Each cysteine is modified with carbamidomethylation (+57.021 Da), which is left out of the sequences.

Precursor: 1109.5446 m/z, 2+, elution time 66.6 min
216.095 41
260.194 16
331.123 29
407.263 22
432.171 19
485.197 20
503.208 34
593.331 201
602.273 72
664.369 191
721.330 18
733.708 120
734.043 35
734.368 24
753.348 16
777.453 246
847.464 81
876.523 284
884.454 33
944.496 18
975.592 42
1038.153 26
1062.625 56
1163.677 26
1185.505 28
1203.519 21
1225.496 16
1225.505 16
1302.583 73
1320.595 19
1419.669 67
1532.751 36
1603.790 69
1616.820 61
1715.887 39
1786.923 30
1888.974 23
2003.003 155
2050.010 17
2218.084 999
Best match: SQDTAVGDGTTTSVVLAGEFLK + a sodium ion in place of a proton (+21.982 Da) (site open)
Reliability: 90%
Source protein: Thermosome subunit alpha (CPM_1359, A0A1N5VEY8)
Location: 87-108
Taxon: Cuniculiplasma divulgatum
Fragment matches:
- 216.10: b2+
- 260.19: y2+
- 331.12: b3+
- 407.26: y3+
- 432.17: b4+
- 485.20: b5-H2O+
- 503.21: b5+
- 593.33: y5+
- 602.27: b6+
- 664.37: y6+
- 777.45: y7+
- 876.52: y8+
- 944.50: y19++
- 975.59: y9+
- 1062.63: y10+
- 1163.68: y11+
- 1225.50: b13-H2O+
- 1616.82: y16+
- 1715.89: y17+
- 1786.92: y18+
- 2003.00: y20+
- 2218.08: precursor+

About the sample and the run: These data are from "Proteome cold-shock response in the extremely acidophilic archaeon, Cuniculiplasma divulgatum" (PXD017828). The sample is from Cuniculiplasma divulgatum. The sample: strain: S5 (JCM 30642T); material: cells; medium: modified DSMZ medium 88. The protease used was trypsin.